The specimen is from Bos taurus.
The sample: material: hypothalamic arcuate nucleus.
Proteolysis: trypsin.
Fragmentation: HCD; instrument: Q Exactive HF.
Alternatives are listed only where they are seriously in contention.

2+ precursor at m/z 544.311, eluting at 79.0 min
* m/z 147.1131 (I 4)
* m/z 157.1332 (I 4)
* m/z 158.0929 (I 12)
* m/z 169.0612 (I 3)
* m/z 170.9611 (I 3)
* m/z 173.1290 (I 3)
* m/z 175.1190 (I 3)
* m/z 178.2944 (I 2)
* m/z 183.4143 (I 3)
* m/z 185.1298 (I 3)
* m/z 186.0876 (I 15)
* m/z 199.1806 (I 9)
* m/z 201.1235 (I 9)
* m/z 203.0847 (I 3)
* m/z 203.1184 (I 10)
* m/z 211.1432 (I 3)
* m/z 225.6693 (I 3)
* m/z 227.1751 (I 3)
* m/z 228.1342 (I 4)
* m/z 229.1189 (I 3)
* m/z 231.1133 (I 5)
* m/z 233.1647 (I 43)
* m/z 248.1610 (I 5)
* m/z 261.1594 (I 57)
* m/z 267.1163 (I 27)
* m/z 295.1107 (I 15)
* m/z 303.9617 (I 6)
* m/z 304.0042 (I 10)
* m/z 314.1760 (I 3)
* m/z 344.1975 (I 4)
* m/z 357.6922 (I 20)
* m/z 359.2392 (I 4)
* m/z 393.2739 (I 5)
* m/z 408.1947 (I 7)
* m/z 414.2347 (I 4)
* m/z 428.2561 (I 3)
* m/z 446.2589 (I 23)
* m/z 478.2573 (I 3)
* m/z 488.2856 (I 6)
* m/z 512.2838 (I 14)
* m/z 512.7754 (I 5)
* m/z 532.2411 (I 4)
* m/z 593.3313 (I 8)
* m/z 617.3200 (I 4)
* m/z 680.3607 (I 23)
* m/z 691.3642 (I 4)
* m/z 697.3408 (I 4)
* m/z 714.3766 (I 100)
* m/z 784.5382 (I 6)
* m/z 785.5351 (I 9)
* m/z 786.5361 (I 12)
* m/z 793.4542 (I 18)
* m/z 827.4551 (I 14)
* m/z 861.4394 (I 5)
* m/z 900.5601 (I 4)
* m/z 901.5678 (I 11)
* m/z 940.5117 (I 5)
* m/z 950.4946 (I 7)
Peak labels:
internal LA-CO: 157.1332
y1-NH3: 158.0929
y1: 175.1190
internal LA: 185.1298
internal IP: 211.1432
a2: 233.1647
b2: 261.1594
y6(2+): 357.6922
y3: 359.2392
y7(2+): 414.2347
y4: 488.2856
y5: 617.3200
y6: 714.3766
y7: 827.4551
Candidate sequences: {"LFIPEELAR": "99%"}
Formula: C51H82N12O14; Explained intensity: 46%; Bond coverage: 6 of 8; From protein: Membrane-associated progesterone receptor component 1 (CYB5D2, E1BLU0); Organism: Bos taurus; Measured neutral mass: 1086.607 Da; Residues the ladder does not order: L1-F2, L7-A8
Probable second peptide in the scan: M(ox)FLSFPTTK, charge 2, m/z 544.28; its peaks: y1 147.1131, y2 248.1610, b2 295.1107, b3 408.1947, y4 446.2589, y5 593.3313, y6 680.3607, y8 940.5117